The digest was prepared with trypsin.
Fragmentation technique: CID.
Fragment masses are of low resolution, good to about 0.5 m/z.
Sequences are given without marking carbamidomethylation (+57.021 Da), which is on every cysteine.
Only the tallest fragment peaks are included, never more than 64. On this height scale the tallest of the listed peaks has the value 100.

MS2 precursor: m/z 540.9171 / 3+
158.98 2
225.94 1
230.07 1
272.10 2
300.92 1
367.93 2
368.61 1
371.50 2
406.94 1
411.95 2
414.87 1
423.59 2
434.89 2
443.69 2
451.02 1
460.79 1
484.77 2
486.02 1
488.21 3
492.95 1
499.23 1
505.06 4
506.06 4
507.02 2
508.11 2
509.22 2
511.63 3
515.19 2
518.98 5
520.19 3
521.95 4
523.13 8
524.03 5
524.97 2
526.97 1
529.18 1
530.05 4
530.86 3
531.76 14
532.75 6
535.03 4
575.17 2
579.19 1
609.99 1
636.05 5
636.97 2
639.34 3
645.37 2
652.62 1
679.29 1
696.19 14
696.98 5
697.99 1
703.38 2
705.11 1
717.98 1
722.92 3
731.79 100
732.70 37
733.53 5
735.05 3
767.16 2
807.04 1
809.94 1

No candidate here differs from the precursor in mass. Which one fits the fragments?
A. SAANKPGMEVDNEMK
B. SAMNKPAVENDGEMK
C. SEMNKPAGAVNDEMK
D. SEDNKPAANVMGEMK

Answer: A, SAANKPGMEVDNEMK.

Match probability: 0.99
Annotated peaks: 639.34 (y11^2) | 696.19 (y12^2) | 731.79 (y13^2)